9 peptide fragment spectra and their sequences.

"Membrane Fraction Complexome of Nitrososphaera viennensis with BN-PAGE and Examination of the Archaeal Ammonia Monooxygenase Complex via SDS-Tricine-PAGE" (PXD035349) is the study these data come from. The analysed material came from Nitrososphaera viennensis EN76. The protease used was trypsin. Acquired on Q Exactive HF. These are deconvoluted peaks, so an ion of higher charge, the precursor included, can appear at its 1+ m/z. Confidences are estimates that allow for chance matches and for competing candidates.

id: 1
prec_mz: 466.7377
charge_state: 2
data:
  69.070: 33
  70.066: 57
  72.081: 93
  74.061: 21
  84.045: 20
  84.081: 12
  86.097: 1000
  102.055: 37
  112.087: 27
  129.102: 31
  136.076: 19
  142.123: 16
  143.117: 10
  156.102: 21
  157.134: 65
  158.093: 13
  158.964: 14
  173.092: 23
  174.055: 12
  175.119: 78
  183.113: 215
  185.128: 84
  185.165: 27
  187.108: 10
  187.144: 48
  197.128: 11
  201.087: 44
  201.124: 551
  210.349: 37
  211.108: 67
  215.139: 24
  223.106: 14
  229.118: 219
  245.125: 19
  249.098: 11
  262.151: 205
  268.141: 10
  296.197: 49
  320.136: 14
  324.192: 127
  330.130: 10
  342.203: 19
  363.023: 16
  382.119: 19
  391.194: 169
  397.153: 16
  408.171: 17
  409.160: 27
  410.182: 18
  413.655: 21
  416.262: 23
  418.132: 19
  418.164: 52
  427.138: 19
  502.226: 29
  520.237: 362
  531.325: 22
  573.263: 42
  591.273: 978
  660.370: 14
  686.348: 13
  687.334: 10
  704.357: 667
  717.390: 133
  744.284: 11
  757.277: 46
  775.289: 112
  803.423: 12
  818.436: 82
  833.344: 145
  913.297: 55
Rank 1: EVIAEESR
Probability: 0.99
Alternative assignments: none found
Mass error: -0.2 ppm; Bond coverage: 7 of 7; Organism: Nitrososphaera viennensis; Residues the ladder does not order: none
Annotation: y1 (175.119); y2 (262.151); y3 (391.194); y4 (520.237); y5 (591.273); y6 (704.357); y7 (803.423); b2 (229.118); b3 (342.203); y1-17 (158.093); y2-17 (245.125); y4-18 (502.226); y5-18 (573.263); y6-18 (686.348); y6-17 (687.334); b2-18 (211.108); b3-18 (324.192); a1 (102.055); a2 (201.124); int IA-28 (157.134); int AE-28 (173.092); int IA (185.128); int AE (201.087); int AEE (330.130); V immonium (72.081); E-18 immonium (84.045); L/I immonium (86.097); R-17 immonium (112.087)

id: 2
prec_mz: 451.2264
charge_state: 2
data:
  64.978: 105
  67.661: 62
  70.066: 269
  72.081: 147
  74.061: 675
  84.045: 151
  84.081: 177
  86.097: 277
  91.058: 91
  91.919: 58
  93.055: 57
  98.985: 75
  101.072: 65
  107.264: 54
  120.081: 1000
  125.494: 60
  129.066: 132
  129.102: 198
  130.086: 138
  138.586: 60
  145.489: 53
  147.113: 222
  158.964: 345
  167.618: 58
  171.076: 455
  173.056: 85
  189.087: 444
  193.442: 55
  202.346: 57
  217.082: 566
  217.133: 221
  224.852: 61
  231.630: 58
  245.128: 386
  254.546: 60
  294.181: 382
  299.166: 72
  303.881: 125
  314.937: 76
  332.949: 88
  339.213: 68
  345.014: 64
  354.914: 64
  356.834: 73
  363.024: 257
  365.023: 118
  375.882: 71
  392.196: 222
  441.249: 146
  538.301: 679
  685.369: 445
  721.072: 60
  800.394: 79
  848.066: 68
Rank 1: TDFPFFK
Probability: 0.99
Alternative assignments: none found
Mass error: +0.1 ppm; Bond coverage: 6 of 6; Organism: Nitrososphaera viennensis; Residues the ladder does not order: none
Annotation: y1 (147.113); y2 (294.181); y3 (441.249); y4 (538.301); y5 (685.369); y6 (800.394); b2 (217.082); y1-18 (129.102); y1-17 (130.086); a1 (74.061); a2 (189.087); int FP-28 (217.133); int FP (245.128); int FPF (392.196); P immonium (70.066); K-17 immonium (84.081); F immonium (120.081)

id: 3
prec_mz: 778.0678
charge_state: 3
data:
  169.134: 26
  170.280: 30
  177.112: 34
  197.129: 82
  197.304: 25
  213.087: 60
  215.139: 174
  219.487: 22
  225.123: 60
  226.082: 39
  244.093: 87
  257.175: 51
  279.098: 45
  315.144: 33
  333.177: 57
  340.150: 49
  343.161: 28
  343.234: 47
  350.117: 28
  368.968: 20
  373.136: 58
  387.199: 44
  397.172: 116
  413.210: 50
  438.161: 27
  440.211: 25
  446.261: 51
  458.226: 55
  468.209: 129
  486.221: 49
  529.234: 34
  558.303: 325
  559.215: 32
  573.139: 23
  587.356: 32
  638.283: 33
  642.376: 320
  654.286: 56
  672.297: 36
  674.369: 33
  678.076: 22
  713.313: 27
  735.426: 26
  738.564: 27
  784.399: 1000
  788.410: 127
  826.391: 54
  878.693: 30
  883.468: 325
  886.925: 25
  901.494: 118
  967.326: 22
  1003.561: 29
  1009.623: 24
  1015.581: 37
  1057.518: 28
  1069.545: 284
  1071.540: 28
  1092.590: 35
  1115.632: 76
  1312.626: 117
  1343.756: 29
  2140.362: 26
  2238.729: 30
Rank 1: ENPDLSGIYDLTLLNEVLGEK
Probability: 0.90
Alternative assignments: none found
Mass error: -1.3 ppm; Bond coverage: 10 of 20; Organism: Nitrososphaera viennensis; Residues the ladder does not order: E1-N2, P3-G7, D10-L11, T12-L13, E16-V17, G19-K21
Annotation: y3 (333.177); y4 (446.261); y6 (674.369); y7 (788.410); y8 (901.494); y10 (1115.632); y12 (1343.756); b2 (244.093); b7 (713.313); b8 (826.391); b2-18 (226.082); b4-18 (438.161); b6-18 (638.283)

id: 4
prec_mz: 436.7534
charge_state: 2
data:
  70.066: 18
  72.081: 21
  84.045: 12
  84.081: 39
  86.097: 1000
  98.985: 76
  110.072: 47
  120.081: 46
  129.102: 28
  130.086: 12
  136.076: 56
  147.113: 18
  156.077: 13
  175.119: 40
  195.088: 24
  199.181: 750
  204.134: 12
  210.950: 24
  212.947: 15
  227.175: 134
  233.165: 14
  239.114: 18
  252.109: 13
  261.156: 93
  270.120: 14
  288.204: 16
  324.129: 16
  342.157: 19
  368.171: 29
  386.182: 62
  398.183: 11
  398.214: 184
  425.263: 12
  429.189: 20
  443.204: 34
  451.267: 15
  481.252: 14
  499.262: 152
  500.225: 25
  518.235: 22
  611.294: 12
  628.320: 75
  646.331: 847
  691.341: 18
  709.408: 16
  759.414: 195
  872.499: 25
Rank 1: LIFTHGGK
Probability: 0.99
Alternative assignments: none found
Mass error: +0.8 ppm; Bond coverage: 7 of 7; Organism: Nitrososphaera viennensis; Residues the ladder does not order: none
Annotation: y1 (147.113); y2 (204.134); y3 (261.156); y4 (398.214); y5 (499.262); y6 (646.331); y7 (759.414); b2 (227.175); y1-18 (129.102); y1-17 (130.086); y5-18 (481.252); y6-18 (628.320); a2 (199.181); precursor (872.499); int HG (195.088); int TH (239.114); int HGG (252.109); int FTH-18 (368.171); int FTH (386.182); int FTHG (443.204); K-17 immonium (84.081); L/I immonium (86.097); H immonium (110.072); F immonium (120.081)

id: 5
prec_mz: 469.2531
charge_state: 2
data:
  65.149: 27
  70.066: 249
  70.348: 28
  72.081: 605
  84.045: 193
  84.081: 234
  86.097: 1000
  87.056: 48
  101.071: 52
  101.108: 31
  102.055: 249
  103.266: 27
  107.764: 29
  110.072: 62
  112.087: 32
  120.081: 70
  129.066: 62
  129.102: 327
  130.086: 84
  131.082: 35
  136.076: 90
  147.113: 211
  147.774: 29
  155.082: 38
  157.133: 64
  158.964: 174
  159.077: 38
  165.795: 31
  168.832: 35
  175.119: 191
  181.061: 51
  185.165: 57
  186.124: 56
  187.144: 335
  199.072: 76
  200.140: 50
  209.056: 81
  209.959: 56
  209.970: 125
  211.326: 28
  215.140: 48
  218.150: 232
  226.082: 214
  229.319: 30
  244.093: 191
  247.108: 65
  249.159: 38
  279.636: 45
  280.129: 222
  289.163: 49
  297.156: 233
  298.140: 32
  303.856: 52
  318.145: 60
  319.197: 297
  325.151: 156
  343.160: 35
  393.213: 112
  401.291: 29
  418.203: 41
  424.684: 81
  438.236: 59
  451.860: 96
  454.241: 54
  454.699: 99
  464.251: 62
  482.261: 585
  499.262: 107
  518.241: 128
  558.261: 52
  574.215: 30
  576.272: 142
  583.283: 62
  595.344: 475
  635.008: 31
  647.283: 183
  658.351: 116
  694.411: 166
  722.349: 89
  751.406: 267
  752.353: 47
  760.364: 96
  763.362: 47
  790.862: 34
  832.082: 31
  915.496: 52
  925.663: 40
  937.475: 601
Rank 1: ENVLYTAK
Probability: 0.99
Alternative assignments: none found
Mass error: +0.0 ppm; Bond coverage: 6 of 7; Organism: Nitrososphaera viennensis; Residues the ladder does not order: E1-N2
Annotation: y1 (147.113); y2 (218.150); y3 (319.197); y4 (482.261); y5 (595.344); y6 (694.411); b2 (244.093); b3 (343.160); y1-18 (129.102); y1-17 (130.086); y2-18 (200.140); y4-18 (464.251); b2-18 (226.082); b3-18 (325.151); b4-18 (438.236); a1 (102.055); V immonium (72.081); E-18 immonium (84.045); K-17 immonium (84.081); L/I immonium (86.097); N immonium (87.056); K immonium (101.108); Y immonium (136.076)

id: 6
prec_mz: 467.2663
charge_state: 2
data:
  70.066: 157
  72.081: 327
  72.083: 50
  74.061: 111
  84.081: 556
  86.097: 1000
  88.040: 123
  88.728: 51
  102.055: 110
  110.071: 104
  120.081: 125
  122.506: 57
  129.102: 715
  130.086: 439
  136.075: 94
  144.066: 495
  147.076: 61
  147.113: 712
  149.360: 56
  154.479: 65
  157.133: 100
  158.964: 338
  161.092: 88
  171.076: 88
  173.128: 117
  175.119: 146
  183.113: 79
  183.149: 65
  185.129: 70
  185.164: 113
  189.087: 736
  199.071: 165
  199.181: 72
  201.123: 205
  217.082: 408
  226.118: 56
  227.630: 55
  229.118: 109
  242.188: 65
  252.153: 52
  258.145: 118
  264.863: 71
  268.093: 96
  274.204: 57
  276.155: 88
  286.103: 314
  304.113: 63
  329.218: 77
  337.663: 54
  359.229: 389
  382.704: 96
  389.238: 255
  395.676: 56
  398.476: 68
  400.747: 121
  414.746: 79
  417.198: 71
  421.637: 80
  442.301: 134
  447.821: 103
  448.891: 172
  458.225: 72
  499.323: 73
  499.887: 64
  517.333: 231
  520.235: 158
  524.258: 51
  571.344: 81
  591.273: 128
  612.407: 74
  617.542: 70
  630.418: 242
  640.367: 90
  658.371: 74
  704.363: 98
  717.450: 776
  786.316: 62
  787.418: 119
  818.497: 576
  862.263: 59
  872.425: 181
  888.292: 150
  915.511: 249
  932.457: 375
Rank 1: DTSLKIEK
Probability: 0.99
Alternative assignments: none found
Mass error: +0.2 ppm; Bond coverage: 7 of 7; Organism: Nitrososphaera viennensis; Residues the ladder does not order: none
Annotation: y1 (147.113); y2 (276.155); y3 (389.238); y4 (517.333); y5 (630.418); y6 (717.450); y6^2 (359.229); y7 (818.497); b2 (217.082); b3 (304.113); b4 (417.198); b6 (658.371); b7 (787.418); y1-18 (129.102); y1-17 (130.086); y2-18 (258.145); y4-18 (499.323); y5-18 (612.407); y7-18^2 (400.747); b2-18 (199.071); b3-18 (286.103); b6-18 (640.367); a1 (88.040); a2 (189.087); int SL-28 (173.128); int SL-18 (183.113); int SL (201.123); int LK (242.188); int SLK (329.218); int SLKI (442.301); T immonium (74.061); K-17 immonium (84.081); L/I immonium (86.097); E immonium (102.055)

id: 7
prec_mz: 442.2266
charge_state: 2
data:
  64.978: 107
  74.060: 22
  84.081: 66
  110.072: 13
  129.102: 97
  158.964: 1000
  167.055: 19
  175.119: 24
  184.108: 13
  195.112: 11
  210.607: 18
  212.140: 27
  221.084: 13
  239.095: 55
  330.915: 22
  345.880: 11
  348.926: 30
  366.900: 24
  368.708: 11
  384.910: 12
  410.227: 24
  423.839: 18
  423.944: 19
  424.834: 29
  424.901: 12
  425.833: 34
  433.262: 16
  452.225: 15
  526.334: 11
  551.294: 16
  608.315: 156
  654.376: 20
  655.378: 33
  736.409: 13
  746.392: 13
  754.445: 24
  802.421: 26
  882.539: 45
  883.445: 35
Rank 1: M(+15.99)KGVNYR
Probability: 0.90
Alternative assignments: none found
Mass error: +0.5 ppm; Bond coverage: 5 of 6; Organism: Nitrososphaera viennensis; Residues the ladder does not order: N5-Y6
Annotation: y1 (175.119); y3 (452.225); y4 (551.294); y5 (608.315); y6 (736.409); y6^2 (368.708); b2-64 (212.140); precursor-64^2 (410.227); precursor (883.445); K-17 immonium (84.081)

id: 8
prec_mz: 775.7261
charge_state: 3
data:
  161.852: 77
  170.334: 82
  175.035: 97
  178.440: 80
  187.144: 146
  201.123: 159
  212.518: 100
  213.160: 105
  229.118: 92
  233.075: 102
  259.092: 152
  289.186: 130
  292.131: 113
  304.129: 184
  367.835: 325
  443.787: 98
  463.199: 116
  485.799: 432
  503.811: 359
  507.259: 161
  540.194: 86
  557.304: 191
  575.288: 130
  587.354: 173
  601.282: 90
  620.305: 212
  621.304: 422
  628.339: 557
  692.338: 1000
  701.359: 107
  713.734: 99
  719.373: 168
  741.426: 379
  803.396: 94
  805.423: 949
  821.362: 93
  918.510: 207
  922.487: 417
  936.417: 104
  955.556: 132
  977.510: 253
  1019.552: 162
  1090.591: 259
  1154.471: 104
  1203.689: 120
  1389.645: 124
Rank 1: ASYQGIVLSEEETLLANAM(+15.99)AAK
Probability: 0.90
Alternative assignments: none found
Mass error: -0.2 ppm; Bond coverage: 9 of 21; Organism: Nitrososphaera viennensis; Residues the ladder does not order: A1-I6, L8-E12, A18-M19, A20-K22
Annotation: y3 (289.186); y5 (507.259); y6 (621.304); y7 (692.338); y8 (805.423); y9 (918.510); y10 (1019.552); b6 (620.305); b7 (719.373); y2-17 (201.123); y6-64 (557.304); y7-64 (628.339); y8-64 (741.426); y10-64 (955.556); b3-18 (304.129); b7-18 (701.359); b13-18 (1389.645); int IV (213.160); int EE (259.092); int YQ (292.131)

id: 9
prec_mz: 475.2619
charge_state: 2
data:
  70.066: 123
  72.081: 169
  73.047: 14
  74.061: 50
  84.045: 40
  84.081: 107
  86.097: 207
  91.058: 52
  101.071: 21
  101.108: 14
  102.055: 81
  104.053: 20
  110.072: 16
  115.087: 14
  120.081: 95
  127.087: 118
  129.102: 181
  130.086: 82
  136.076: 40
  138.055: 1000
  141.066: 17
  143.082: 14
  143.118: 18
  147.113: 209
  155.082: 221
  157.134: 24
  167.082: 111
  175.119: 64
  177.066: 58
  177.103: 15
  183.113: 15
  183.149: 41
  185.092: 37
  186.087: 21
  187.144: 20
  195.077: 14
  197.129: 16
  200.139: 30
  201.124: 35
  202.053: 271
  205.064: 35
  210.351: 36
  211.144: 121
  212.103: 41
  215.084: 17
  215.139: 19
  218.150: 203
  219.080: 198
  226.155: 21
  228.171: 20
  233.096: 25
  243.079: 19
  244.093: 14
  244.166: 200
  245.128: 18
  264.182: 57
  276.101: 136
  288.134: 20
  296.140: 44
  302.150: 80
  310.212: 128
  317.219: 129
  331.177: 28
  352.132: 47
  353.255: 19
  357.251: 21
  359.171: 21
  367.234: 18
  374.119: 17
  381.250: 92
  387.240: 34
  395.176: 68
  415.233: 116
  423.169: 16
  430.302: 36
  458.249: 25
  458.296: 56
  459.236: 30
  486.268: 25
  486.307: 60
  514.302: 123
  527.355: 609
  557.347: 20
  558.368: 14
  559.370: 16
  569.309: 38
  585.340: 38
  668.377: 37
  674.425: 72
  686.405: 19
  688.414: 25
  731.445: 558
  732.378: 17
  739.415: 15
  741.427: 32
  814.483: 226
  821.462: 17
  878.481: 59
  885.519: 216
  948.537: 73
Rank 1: AM(+15.99)GFPLVAK
Probability: 0.99
Alternative assignments: none found
Mass error: -1.1 ppm; Bond coverage: 8 of 8; Organism: Nitrososphaera viennensis; Residues the ladder does not order: none
Annotation: y1 (147.113); y2 (218.150); y3 (317.219); y4 (430.302); y5 (527.355); y5^2 (264.182); y6 (674.425); y7 (731.445); y8 (878.481); b2 (219.080); b3 (276.101); b4 (423.169); b7 (732.378); y1-18 (129.102); y1-17 (130.086); y2-18 (200.139); y2-17 (201.124); y8-64 (814.483); b2-64 (155.082); b3-64 (212.103); b4-64 (359.171); b6-64 (569.309); b7-64 (668.377); b8-64 (739.415); a4 (395.176); int GFP (302.150); int PLV (310.212); int M(+15.99)GF (352.132); int PLVA (381.250); int GFPL (415.233); P immonium (70.066); V immonium (72.081); K-17 immonium (84.081); L/I immonium (86.097); K immonium (101.108); M immonium (104.053); F immonium (120.081)